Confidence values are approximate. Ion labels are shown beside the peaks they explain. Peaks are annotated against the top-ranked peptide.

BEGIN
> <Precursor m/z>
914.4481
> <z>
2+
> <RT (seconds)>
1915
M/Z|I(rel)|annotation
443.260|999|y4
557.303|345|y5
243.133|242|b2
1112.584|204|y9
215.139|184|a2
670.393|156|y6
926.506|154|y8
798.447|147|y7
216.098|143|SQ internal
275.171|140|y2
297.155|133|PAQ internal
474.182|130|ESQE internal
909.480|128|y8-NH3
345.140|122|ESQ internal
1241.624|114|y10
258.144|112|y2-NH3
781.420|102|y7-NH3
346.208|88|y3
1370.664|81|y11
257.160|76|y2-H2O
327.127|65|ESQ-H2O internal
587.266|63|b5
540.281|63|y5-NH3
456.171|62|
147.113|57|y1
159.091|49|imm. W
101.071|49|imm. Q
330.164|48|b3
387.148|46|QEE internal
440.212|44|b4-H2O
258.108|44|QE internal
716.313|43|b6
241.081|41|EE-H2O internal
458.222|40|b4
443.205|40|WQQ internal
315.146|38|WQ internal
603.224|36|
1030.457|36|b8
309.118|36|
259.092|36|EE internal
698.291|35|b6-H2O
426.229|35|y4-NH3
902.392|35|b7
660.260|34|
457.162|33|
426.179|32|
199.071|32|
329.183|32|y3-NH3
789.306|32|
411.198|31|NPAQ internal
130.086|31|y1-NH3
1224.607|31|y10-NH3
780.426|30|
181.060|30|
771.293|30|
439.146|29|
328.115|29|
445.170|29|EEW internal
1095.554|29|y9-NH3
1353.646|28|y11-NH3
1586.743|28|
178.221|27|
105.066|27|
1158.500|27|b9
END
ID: IESQEEWQQLNPAQK (confidence 0.99)
Mass error: +1.0 ppm; Intensity explained: 90%; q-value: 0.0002

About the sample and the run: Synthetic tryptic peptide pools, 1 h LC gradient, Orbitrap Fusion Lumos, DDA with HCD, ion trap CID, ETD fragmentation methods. Sample details: run type: standard; material: synthetic tryptic peptide pool. These are HCD spectra. No biological sample was used; the peptides were synthesised.